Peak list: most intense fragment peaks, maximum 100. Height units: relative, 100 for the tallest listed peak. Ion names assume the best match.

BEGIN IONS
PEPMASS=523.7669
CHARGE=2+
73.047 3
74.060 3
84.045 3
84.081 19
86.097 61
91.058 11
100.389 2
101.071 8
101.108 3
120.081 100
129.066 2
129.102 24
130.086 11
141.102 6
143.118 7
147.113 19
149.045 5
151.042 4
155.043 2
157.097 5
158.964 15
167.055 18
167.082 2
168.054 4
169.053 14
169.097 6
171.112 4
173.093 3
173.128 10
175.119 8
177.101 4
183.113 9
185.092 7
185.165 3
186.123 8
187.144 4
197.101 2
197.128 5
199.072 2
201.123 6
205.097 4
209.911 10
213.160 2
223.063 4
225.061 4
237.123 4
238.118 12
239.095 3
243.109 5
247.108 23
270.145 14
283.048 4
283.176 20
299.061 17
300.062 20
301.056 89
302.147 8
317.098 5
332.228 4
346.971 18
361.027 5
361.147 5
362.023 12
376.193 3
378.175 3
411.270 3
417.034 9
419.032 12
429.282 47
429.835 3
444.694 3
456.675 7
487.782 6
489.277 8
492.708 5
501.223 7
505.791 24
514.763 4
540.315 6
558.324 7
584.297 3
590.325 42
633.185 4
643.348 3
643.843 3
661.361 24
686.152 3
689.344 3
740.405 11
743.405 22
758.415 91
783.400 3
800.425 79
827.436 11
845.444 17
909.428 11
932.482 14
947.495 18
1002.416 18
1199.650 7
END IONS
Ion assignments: 84.045 immonium E-H2O, 84.081 immonium K-NH3, 101.071 immonium Q, 101.108 immonium K, 120.081 immonium F, 129.102 y1-H2O, 130.086 y1-NH3, 147.113 y1, 243.109 int(GGQ), 247.108 b2, 283.176 int(PGK), 332.228 y3, 361.147 b4, 411.270 y4-H2O, 429.282 y4, 514.763 parent-H2O(2+), 540.315 y5-H2O, 558.324 y5, 743.405 y7, 783.400 y8-NH3, 800.425 y8, 947.495 y9
ID: [Acetyl]-GFGGQEPGKK
Match confidence: confident
PTMs: acetylation on the N-terminus
Formula: C46H71N13O15
Theoretical neutral mass: 1045.5193 Da
Intensity explained: 34%
Precursor neutral mass: 1045.519 Da

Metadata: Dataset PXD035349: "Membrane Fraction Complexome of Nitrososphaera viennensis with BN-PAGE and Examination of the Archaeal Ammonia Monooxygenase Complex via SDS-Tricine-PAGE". Species of origin: Nitrososphaera viennensis EN76. Experimental condition: strain: EN76; material: membrane fraction; medium: freshwater medium with ammonium chloride and pyruvate; setting: continuous bioreactor culture; extract: n-dodecyl-beta-D-maltoside solubilised membrane proteins, gel bands. Digestion enzyme: trypsin. The mass spectrometer used for acquisition was Q Exactive HF. These are deconvoluted peaks, so an ion of higher charge, the precursor included, can appear at its 1+ m/z.